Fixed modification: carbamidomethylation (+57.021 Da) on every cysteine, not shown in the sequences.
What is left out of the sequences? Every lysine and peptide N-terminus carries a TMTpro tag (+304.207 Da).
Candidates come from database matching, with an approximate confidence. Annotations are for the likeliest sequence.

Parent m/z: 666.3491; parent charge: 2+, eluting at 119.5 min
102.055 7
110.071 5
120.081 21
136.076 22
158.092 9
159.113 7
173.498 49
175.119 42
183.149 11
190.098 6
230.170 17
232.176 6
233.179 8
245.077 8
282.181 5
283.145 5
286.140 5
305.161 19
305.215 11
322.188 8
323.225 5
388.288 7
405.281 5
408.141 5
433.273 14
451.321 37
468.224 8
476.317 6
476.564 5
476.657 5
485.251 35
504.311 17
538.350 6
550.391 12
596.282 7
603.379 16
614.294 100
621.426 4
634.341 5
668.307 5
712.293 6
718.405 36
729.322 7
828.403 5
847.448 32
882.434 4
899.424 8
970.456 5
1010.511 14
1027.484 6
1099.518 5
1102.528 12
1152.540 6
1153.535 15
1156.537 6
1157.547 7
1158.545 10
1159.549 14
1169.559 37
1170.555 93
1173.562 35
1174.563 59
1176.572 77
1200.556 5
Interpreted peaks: y1 = 175.119 | y2 = 322.188 | y3 = 485.251 | y4 = 614.294 | y5 = 729.322 | y7 = 899.424 | y8 = 970.456 | b2 = 433.273 | b3 = 504.311 | b4 = 603.379 | b5 = 718.405 | b6 = 847.448 | b7 = 1010.511 | y1-NH3 = 158.092 | y2-NH3 = 305.161 | y3-NH3 = 468.224 | y4-H2O = 596.282 | y5-NH3 = 712.293 | a2 = 405.281 | a3 = 476.317 | int. DE = 245.077 | int. AVD = 286.140 | int. DEY = 408.141 | imm E = 102.055 | imm F = 120.081 | imm Y = 136.076 | intact tag = 305.215
Candidate peptides:
  GAAVDEYFR | 99%
Modified residues: only the fixed ones; Formula: C54[13C]7H91N13[15N]2O18; Calculated monoisotopic mass: 1330.6842 Da; Precursor error: -0.4 ppm; Explained intensity: 44%; Protein: Histone-arginine methyltransferase CARM1 (Carm1, Q9WVG6); Protein positions: 329-337; Observed mass: 1330.684 Da

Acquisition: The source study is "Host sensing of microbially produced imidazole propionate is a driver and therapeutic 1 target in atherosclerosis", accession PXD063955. The sample was obtained from Mus musculus. Digestion enzyme: trypsin. Recorded with HCD fragmentation (instrument: Orbitrap Fusion).